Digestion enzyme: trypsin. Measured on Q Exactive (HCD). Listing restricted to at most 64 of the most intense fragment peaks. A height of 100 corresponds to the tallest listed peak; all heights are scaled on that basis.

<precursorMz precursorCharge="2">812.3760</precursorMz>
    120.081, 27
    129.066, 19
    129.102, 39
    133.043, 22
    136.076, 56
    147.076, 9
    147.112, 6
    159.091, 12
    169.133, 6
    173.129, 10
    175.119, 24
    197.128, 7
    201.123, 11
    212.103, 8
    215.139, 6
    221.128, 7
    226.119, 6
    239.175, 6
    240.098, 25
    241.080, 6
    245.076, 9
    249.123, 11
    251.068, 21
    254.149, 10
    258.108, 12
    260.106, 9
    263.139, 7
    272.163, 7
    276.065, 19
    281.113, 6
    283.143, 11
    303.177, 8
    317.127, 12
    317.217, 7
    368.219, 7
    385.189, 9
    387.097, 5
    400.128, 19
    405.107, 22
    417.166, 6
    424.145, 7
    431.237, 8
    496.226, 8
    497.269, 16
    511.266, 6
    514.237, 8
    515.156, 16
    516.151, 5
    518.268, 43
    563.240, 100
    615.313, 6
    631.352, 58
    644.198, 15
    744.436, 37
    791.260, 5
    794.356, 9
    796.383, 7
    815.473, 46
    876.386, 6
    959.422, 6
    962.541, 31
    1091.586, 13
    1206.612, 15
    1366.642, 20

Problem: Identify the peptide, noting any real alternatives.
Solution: EQC(+57.02)DEFALLSQQR
Assignment confidence: 0.99
Could also be: none

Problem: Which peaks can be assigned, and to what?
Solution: 120.081 (imm F), 133.043 (imm C(cam)), 173.129 (internal-LS-CO), 175.119 (y1), 201.123 (internal-LS), 240.098 (b2-H2O), 241.080 (b2-NH3), 245.076 (internal-DE), 258.108 (b2), 276.065 (internal-C(+57.02)D), 303.177 (y2), 387.097 (internal-C(+57.02)DE-H2O), 400.128 (b3-H2O), 405.107 (internal-C(+57.02)DE), 431.237 (y3), 515.156 (b4-H2O), 518.268 (y4), 631.352 (y5), 644.198 (b5-H2O), 744.436 (y6), 791.260 (b6-H2O), 815.473 (y7), 962.541 (y8), 1091.586 (y9), 1206.612 (y10), 1366.642 (y11)

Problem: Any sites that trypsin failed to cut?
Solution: Count: 0.

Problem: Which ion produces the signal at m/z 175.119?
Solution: m/z 175.119: y1, the last residue (R), charge 1+.

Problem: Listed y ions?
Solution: y1, y2, y3, y4, y5, y6, y7, y8, y9, y10 and y11.